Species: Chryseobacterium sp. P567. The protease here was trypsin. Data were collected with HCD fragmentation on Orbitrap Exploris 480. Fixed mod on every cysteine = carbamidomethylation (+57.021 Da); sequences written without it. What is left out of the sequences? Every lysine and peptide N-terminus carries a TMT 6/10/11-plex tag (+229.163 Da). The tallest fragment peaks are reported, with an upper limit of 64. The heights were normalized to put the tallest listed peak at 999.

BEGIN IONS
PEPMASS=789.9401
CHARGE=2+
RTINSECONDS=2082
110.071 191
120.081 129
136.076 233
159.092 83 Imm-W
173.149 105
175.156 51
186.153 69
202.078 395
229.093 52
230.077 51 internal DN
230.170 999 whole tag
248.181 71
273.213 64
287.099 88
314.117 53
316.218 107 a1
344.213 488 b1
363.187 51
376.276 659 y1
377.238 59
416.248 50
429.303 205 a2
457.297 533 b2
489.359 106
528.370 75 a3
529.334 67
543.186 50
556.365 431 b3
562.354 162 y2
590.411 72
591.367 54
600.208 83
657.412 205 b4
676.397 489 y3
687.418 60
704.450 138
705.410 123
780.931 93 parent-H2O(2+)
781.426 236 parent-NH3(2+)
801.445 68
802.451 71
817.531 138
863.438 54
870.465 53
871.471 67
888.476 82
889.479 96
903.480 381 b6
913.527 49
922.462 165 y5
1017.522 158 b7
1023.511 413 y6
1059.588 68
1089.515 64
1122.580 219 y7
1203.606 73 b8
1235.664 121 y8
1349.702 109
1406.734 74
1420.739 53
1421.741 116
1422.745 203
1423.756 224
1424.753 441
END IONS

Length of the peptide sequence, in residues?
Peptide length = 9 residues.

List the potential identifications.
NLVTMDNWK (99%)

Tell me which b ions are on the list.
b1, b2, b3, b4, b6, b7 and b8.